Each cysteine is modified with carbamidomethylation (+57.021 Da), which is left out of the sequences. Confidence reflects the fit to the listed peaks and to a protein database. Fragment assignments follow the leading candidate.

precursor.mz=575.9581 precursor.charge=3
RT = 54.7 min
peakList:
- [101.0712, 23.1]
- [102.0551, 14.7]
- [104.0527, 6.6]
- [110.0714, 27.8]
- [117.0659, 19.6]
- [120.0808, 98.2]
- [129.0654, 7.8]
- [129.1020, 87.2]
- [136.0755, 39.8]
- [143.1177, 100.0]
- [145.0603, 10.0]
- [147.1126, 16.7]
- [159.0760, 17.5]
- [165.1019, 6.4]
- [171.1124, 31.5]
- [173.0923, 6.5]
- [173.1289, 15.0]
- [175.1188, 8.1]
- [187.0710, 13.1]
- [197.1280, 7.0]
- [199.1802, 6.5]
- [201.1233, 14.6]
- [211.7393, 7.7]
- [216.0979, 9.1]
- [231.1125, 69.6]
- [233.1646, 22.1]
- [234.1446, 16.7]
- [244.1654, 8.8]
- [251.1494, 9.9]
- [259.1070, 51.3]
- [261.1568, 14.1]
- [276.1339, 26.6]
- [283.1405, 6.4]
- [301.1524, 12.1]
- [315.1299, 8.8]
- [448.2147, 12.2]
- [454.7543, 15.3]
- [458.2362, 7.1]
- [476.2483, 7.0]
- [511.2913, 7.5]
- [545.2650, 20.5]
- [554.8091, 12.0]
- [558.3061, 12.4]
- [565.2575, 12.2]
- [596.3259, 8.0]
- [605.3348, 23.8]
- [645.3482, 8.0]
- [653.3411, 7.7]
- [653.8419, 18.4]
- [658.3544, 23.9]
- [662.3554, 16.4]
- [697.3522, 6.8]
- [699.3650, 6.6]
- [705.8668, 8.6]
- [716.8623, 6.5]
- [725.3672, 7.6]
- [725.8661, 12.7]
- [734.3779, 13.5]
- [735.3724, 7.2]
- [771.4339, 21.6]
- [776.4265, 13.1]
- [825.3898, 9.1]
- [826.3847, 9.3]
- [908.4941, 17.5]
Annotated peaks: imm Q 101.0712, imm H 110.0714, int. GS-CO 117.0659, imm F 120.0808, y1-H2O+ 129.1020, int. GS 145.0603, y1+ 147.1126, int. SL-CO 173.1289, int. SL 201.1233, int. NT 216.0979, a2+ 231.1125, y2+ 234.1446, int. LH 251.1494, b2+ 259.1070, y8++ 454.7543, y4+ 458.2362, y9++ 511.2913, y5+ 545.2650, y10++ 554.8091, y11-H2O++ 596.3259, y11++ 605.3348, y12-H2O++ 653.3411, y12-NH3++ 653.8419, y6+ 658.3544, y12++ 662.3554, y13-NH3++ 697.3522, y13++ 705.8668, y14-H2O++ 725.3672, y14-NH3++ 725.8661, y14++ 734.3779, y7+ 771.4339, y8+ 908.4941
Rank 1: [-17.0265]-QFGSNTSLHLLSSHSK (high)
Bonds covered: 13 of 15
Order not fixed by the main ion series: Q1-F2, S13-H14

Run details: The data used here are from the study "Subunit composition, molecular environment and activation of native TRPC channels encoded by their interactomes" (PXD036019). The study covers Mus musculus and Rattus norvegicus. Experimental condition: material: brain plasma membrane-enriched fraction; genotype: TRPC1 knockout; treatment: affinity purification with anti-TRPC1 antibodies (1A+1B); extract: solubilised in ComplexioLyte CL-91. Proteins were proteolysed with trypsin.